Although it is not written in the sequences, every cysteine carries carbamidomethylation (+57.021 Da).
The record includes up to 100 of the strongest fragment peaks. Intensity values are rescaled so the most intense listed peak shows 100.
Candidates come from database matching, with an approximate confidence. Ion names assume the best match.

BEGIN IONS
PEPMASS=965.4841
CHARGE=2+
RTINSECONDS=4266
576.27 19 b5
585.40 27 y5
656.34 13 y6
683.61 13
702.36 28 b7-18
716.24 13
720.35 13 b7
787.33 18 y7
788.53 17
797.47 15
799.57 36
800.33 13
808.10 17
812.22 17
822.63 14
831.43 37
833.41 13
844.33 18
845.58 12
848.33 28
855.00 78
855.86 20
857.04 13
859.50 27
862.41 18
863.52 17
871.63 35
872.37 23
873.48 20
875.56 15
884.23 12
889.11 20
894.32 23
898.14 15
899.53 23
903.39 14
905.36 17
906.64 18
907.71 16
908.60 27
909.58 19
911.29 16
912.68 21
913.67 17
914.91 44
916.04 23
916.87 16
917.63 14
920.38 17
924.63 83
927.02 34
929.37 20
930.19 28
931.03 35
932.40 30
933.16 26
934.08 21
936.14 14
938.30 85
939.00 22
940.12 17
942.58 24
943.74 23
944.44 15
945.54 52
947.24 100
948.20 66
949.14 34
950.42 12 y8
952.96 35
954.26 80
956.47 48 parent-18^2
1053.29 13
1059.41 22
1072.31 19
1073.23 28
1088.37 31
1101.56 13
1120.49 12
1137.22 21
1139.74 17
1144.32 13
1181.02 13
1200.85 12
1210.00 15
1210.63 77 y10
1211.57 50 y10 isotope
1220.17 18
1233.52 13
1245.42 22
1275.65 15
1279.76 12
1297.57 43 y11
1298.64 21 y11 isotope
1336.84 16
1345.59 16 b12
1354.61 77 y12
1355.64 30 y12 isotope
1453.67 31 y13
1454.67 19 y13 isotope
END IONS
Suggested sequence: FSEIVGSPYYMAPEVLK
Certainty: 99%
Modifications: none
Molecular formula: C91H136N18O26S
Calculated monoisotopic mass: 1928.9594 Da
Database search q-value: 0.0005
Neutral mass: 1928.954 Da
Order not shown by the fragments: F1-I4, P8-Y9, P13-K17

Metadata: Digestion protease: trypsin. Ion dissociation was performed by CID. Fragments were measured at unit resolution, so match them within 0.5 m/z.